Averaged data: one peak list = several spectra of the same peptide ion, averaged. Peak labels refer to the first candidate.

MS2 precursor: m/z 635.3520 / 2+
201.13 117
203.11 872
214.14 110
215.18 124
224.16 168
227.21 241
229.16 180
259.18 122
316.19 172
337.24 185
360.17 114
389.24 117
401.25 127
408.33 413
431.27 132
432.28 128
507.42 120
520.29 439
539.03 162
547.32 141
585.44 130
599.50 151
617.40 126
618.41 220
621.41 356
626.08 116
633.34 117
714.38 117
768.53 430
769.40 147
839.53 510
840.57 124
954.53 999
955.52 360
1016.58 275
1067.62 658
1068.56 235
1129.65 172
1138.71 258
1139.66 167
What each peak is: 337.24 = y(3) | 408.33 = y(4) | 507.42 = y(5) | 621.41 = y(6) | 768.53 = y(7) | 839.53 = y(8) | 954.53 = y(9) | 1067.62 = y(10) | 1138.71 = y(11) | 203.11 = b(2) | 316.19 = b(3) | 431.27 = b(4) | 201.13 = y(2)-NH3 | 769.40 = y(7) isotope | 840.57 = y(8) isotope | 955.52 = y(9) isotope | 1068.56 = y(10) isotope | 1139.66 = y(11) isotope
Interpretation: MALDAFNVAL[Label:13C(6)]AK 0.99
PTMs: a heavy SILAC label on L10; Molecular formula: C51[13C]6H94N14O16S; Monoisotopic mass: 1268.6894 Da; Intensity explained: 63%

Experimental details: The sample material stems from Escherichia coli. For these spectra the fragmentation method was HCD. Fragment tolerance: 0.5 m/z.